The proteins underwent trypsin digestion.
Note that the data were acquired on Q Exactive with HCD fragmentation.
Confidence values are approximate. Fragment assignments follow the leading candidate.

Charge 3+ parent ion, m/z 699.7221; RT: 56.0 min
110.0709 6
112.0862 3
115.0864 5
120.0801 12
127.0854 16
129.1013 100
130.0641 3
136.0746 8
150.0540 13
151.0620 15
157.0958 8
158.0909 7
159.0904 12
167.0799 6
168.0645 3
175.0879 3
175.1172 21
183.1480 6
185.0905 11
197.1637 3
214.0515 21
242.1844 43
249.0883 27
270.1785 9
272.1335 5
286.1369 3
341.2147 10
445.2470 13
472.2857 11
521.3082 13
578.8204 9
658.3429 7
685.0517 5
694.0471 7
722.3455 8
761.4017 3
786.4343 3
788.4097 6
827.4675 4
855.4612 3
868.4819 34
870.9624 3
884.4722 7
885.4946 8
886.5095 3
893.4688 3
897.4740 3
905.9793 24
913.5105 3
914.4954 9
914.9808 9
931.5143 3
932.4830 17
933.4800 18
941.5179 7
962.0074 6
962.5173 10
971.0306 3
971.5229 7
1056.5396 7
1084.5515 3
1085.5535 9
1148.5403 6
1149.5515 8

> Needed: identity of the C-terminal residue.
Arginine, written R.

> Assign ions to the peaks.
  175.1172 y(1) +R
  445.2470 y(4) +GVN
  786.4343 y(7) +LVE
  521.3082 y(9)²⁺ +RV
  578.8204 y(10)²⁺ +D
  914.4954 y(16)²⁺
  971.0306 y(17)²⁺ +I
  157.0958 b(1) +[Carbamidomethyl]-V
  270.1785 b(2) +I
  341.2147 b(3) +A
  941.5179 b(8)
  1056.5396 b(9) +D
  855.4612 b(15)²⁺
  962.0074 b(17)²⁺ +VN
  158.0909 y(1)-NH3
  272.1335 y(2)-NH3
  868.4819 y(8)-NH3
  761.4017 y(13)-NH3²⁺
  905.9793 y(16)-NH3²⁺
  962.5173 y(17)-NH3²⁺
  129.1013 a(1)
  242.1844 a(2)
  694.0471 p-NH3³⁺
  286.1369 VEG internal
  112.0862 R-NH3 immonium
  120.0801 F immonium

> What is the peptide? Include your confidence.
* [Carbamidomethyl]-VIAAFPREDRVLVEGVNR | 0.85

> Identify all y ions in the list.
y1, y4, y7, y9, y10, y16 and y17.

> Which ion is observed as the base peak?
At m/z 129.1013 the ion is a(1), which denotes the first residue (V), charge 1+, minus CO.

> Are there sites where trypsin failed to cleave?
2, namely after R7 and R10.

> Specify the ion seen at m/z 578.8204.
The ion observed at m/z 578.8204 is y(10)²⁺. It represents the last 10 residues (DRVLVEGVNR), charge 2+.